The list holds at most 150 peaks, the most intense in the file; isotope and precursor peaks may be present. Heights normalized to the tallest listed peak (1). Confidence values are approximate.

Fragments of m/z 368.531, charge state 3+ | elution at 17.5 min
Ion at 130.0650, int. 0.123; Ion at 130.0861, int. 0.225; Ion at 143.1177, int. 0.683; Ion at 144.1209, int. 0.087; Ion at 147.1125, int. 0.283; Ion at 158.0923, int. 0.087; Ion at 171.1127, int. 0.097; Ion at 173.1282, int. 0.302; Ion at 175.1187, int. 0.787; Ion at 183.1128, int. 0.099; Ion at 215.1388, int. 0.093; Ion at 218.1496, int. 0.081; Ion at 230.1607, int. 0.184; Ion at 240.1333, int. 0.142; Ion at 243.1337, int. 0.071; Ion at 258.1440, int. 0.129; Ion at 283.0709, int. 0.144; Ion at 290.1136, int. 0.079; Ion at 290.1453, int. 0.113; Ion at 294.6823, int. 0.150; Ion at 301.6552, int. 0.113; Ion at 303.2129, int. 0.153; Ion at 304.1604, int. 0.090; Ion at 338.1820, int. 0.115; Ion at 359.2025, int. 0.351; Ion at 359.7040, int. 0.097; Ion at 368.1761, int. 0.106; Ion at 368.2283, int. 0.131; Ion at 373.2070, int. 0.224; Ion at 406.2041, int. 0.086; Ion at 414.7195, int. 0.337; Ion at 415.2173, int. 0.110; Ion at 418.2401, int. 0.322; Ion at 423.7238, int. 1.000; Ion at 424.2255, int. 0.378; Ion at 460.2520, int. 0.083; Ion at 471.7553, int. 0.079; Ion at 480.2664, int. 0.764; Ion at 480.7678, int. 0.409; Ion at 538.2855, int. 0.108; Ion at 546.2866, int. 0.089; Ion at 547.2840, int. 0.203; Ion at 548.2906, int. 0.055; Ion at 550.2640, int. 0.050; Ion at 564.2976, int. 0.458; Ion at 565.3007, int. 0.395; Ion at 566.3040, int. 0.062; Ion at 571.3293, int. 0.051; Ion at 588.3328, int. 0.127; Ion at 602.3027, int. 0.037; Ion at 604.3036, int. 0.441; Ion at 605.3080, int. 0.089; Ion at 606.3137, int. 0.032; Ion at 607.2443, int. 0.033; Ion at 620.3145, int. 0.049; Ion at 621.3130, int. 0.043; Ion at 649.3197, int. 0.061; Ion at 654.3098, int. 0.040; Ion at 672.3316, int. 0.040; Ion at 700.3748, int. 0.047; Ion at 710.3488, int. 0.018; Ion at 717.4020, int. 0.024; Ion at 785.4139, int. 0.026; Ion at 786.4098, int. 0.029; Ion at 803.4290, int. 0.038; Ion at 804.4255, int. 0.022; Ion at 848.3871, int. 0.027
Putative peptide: GSLEEEKRR 98%
Modifications: none; Elemental formula: C44H78N16O17; Calculated monoisotopic mass: 1102.5731 Da; Share of listed intensity explained: 46%; Backbone bonds with an ion: 6 of 8; Protein match: Nuclear mitotic apparatus protein 1 (Numa1, E9Q7G0); Precursor neutral mass: 1102.571 Da
Fragment assignments: y1-NH3 158.0923 | y1 175.1187 | internal LE-CO 215.1388 | y3++ 230.1607 | b3-H2O 240.1333 | internal LE 243.1337 | b3 258.1440 | y4++ 294.6823 | y5++ 359.2025 | y5++ isotope 359.7040 | y6-H2O++ 414.7195 | y6-H2O++ isotope 415.2173 | y6++ 423.7238 | y6++ isotope 424.2255 | y7-NH3++ 471.7553 | y7++ 480.2664 | y7++ isotope 480.7678 | y4-NH3 571.3293 | y5-NH3 700.3748 | y5 717.4020

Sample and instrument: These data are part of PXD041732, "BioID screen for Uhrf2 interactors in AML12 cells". Organism: Mus musculus. Conditions of this sample: strain: AML12; material: hepatocyte cell line cells; genotype: doxycycline-inducible Uhrf2-BioID; treatment: doxycycline + MG-132; dose: doxycycline 10 ug/ml, MG-132 5 uM; medium: DMEM, 10% FBS, 1% penicillin/streptomycin, 50 uM biotin; extract: streptavidin pull-down of biotinylated proteins. The digest was prepared with trypsin. Analysis was carried out on Q Exactive HF.